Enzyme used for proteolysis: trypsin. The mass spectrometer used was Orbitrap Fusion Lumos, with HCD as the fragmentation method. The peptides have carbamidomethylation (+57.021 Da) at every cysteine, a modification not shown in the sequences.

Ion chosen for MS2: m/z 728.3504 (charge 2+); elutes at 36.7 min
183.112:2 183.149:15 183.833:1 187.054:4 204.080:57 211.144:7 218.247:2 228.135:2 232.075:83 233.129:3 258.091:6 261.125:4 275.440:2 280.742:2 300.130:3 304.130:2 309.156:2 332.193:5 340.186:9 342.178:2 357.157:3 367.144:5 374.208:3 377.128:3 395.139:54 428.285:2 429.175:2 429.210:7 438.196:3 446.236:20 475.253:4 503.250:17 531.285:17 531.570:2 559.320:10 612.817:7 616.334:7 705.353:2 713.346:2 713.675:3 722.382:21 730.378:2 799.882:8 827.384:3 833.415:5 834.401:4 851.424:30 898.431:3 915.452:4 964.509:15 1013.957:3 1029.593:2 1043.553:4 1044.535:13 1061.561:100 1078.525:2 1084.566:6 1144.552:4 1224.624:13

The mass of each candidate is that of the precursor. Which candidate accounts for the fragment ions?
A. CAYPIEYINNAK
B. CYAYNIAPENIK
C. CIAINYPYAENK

Choice A, CAYPIEYINNAK.

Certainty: almost certain
Fragment assignments: 183.149 is int. PI-CO | 204.080 is a2 | 211.144 is int. PI | 228.135 is int. IN | 232.075 is b2 | 233.129 is int. YP-CO | 261.125 is int. YP | 300.130 is int. NNA | 332.193 is y3 | 340.186 is int. PIE | 342.178 is int. INN | 367.144 is a3 | 374.208 is int. YPI | 377.128 is b3-H2O | 395.139 is b3 | 429.210 is y4-NH3 | 446.236 is y4 | 503.250 is int. YPIE | 531.285 is y9++ | 559.320 is y5 | 612.817 is y10++ | 616.334 is int. PIEYI | 705.353 is y6-NH3 | 722.382 is y6 | 730.378 is int. PIEYIN | 833.415 is y7-H2O | 834.401 is y7-NH3 | 851.424 is y7 | 964.509 is y8 | 1043.553 is y9-H2O | 1044.535 is y9-NH3 | 1061.561 is y9 | 1224.624 is y10